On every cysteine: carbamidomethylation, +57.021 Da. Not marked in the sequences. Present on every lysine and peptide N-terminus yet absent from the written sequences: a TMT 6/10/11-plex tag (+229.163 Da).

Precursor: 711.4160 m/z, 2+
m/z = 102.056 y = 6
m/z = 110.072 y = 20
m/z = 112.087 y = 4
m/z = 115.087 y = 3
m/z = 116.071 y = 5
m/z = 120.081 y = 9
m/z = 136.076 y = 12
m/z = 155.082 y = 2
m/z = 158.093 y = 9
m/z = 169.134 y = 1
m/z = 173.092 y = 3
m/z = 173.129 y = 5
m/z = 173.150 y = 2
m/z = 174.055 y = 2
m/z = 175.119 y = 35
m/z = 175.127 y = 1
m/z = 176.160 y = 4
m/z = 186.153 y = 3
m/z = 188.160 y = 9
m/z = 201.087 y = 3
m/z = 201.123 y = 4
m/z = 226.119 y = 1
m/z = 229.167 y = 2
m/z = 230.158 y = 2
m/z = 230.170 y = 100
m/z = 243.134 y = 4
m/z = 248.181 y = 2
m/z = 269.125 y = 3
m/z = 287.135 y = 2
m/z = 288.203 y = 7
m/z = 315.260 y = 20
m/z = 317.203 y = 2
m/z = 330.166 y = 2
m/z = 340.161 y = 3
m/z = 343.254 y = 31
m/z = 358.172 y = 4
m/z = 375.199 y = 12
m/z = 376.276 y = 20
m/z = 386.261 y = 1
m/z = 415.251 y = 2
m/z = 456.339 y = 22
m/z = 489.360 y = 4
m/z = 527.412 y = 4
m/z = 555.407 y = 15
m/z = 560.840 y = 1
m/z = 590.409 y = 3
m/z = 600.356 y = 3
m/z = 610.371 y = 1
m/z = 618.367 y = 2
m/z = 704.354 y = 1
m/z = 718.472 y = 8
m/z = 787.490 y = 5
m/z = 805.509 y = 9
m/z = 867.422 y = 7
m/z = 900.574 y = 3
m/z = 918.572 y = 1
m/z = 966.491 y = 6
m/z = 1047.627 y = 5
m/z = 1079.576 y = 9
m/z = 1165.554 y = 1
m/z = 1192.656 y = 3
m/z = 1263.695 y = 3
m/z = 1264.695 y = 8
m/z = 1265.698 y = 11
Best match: ILVYSLEAER
Confidence: very high, 99%
Also possible: -
Calculated mass: 1420.8129 Da
Intensity explained: 70%
Protein match: F-box/WD repeat-containing protein 8 (Fbxw8, Q8BIA4)
Protein positions: 414-423
Neutral mass: 1420.817 Da
Residues the ladder does not order: L6-E7, A8-E9
Peak annotations:
m/z 102.06: immonium E
m/z 112.09: immonium R-17
m/z 136.08: immonium Y
m/z 158.09: y1-17
m/z 173.09: internal-EA-28
m/z 173.13: internal-SL-28
m/z 175.12: y1
m/z 201.09: internal-EA
m/z 201.12: internal-SL
m/z 230.17: cleaved tag
m/z 243.13: internal-LE
m/z 287.14: y2-17
m/z 315.26: a1
m/z 330.17: internal-SLE
m/z 343.25: b1
m/z 358.17: y3-17
m/z 375.20: y3
m/z 456.34: b2
m/z 527.41: a3
m/z 555.41: b3
m/z 704.35: y6
m/z 718.47: b4
m/z 787.49: b5-18
m/z 805.51: b5
m/z 867.42: y7
m/z 900.57: b6-18
m/z 966.49: y8
m/z 1047.63: b7
m/z 1079.58: y9

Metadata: The sample derives from Mus musculus. Cleaved with trypsin. Fragment spectra were generated by HCD and measured on Q Exactive.